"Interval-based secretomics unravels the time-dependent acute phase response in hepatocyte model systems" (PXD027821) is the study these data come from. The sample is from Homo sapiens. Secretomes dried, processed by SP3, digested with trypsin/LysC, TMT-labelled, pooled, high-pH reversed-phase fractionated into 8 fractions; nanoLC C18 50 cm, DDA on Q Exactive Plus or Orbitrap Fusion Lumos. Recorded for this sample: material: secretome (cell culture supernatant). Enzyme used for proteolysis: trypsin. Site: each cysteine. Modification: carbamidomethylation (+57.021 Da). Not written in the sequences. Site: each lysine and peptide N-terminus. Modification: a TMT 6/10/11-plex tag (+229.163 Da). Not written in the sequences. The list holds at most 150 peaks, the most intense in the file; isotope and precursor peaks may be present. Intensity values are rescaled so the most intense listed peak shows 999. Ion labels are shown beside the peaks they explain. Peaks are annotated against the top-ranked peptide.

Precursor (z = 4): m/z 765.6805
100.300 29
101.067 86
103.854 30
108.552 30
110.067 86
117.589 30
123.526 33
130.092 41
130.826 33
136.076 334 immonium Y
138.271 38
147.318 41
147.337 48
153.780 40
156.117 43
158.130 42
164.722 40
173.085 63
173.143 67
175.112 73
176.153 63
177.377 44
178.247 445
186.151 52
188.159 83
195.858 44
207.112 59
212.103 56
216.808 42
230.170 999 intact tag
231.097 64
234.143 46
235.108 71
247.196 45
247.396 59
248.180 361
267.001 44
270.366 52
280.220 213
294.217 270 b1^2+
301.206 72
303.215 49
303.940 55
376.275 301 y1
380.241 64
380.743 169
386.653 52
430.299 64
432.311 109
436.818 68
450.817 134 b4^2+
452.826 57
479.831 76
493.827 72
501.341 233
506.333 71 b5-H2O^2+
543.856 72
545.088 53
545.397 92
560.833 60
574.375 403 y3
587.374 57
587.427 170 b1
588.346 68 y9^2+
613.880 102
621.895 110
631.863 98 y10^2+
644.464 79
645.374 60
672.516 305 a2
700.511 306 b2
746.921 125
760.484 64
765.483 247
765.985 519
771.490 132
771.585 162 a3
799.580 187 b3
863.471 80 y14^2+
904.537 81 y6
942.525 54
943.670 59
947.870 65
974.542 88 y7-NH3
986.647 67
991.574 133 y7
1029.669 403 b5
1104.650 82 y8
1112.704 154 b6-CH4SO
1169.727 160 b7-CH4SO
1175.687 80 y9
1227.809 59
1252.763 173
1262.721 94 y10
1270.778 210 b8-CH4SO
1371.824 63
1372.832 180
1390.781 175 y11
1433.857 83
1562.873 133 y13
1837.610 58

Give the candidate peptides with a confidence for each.
1) KLVTEM[+15.9949]GTYATQSALSSSRPTK, probability 0.99

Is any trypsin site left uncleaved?
Missed cleavage count: 1; located after K1.

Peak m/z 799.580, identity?
m/z 799.580 = b3; the first 3 residues (KLV), charge 1+.

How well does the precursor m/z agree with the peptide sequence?
The theoretical value, m/z 765.6808, yields a relative error of -0.4 ppm.

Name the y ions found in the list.
y1, y3, y6, y7, y8, y9, y10, y11, y13 and y14.